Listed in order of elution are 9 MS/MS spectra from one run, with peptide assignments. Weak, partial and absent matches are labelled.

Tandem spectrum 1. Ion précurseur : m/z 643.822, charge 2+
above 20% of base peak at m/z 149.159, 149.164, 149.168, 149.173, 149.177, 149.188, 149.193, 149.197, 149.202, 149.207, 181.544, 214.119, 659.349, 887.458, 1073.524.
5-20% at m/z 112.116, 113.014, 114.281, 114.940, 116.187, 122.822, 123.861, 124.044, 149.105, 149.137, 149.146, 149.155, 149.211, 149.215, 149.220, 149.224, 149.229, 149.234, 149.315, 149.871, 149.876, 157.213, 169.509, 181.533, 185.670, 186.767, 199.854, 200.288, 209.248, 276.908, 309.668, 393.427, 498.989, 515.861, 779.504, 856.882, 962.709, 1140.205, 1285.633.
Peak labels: nothing assigned
Putative peptide: no reliable match

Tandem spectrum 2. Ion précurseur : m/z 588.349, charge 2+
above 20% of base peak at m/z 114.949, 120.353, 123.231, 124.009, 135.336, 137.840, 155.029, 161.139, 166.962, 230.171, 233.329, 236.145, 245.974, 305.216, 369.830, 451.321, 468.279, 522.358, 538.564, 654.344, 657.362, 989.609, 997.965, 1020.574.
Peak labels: nothing assigned
Putative peptide: no peptide assigned

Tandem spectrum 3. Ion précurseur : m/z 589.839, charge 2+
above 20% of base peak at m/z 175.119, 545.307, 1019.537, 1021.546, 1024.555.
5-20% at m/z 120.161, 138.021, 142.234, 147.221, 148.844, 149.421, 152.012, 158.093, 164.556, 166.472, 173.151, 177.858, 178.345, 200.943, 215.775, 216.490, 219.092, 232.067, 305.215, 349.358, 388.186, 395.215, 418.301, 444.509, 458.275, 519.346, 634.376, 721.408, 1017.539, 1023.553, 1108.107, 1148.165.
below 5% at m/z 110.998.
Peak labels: 175.12 (y1), 458.28 (y4), 545.31 (y5), 418.30 (b1), 519.35 (b2), 634.38 (b3), 721.41 (b4), 158.09 (y1-NH3), 305.22 (intact tag)
Putative peptide: [+304.2071]-ITDSPSVR - 70%

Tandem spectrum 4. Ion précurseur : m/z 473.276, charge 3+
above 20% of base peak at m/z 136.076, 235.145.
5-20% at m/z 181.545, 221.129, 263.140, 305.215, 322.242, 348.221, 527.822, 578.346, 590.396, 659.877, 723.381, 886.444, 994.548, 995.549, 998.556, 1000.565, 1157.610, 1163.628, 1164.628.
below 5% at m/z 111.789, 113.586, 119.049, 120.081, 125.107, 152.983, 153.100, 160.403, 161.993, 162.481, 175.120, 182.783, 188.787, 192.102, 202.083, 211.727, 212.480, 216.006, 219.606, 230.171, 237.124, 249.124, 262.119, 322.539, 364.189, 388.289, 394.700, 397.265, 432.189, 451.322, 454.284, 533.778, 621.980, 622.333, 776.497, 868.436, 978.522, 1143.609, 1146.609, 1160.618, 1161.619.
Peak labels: nothing assigned
Putative peptide: unassigned

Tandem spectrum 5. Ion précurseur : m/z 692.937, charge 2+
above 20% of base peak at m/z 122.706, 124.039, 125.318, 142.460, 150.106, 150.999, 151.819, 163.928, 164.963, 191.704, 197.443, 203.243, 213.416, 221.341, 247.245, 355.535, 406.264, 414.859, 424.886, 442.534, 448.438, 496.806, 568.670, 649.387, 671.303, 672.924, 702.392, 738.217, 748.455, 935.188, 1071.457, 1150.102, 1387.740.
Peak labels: nothing assigned
Putative peptide: no confident match

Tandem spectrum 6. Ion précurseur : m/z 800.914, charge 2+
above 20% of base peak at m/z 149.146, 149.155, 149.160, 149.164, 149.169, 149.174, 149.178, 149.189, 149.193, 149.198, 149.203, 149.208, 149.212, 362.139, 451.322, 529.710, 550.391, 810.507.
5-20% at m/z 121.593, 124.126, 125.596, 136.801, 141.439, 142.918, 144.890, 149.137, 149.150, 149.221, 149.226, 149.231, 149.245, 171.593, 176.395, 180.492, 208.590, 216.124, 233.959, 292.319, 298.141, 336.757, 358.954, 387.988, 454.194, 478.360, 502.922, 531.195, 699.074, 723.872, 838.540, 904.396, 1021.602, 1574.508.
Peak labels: 451.32 (y1), 550.39 (y2), 904.40 (b7-H2O)
Putative peptide: [+42.0106]-MIQYNETEVK[+304.2071] - 35%

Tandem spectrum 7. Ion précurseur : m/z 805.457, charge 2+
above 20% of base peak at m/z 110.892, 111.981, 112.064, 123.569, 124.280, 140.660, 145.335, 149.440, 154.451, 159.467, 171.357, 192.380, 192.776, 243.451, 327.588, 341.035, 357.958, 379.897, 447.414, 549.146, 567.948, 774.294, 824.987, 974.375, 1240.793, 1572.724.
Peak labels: nothing assigned
Putative peptide: unknown

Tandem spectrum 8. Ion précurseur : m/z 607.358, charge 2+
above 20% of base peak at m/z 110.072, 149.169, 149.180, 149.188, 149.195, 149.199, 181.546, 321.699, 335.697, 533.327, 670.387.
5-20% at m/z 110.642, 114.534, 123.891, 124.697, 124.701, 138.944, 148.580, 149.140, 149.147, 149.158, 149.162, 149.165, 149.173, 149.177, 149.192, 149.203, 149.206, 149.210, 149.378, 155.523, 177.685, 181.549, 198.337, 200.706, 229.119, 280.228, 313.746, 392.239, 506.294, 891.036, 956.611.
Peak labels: nothing assigned
Putative peptide: not identified

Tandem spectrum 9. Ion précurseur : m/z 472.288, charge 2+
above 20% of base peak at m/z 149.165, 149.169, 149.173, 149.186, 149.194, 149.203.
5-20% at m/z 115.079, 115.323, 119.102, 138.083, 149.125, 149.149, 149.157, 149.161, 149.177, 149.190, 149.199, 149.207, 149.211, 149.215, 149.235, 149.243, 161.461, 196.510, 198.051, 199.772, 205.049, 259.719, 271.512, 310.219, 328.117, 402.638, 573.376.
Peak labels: nothing assigned
Putative peptide: unassigned

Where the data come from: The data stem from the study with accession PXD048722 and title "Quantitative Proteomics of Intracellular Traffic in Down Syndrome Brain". Sample: Mus musculus. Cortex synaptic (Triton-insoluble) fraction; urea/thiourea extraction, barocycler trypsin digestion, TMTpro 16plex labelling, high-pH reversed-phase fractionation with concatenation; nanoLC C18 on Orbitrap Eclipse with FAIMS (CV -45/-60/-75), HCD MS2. Proteins were subjected to digestion with trypsin.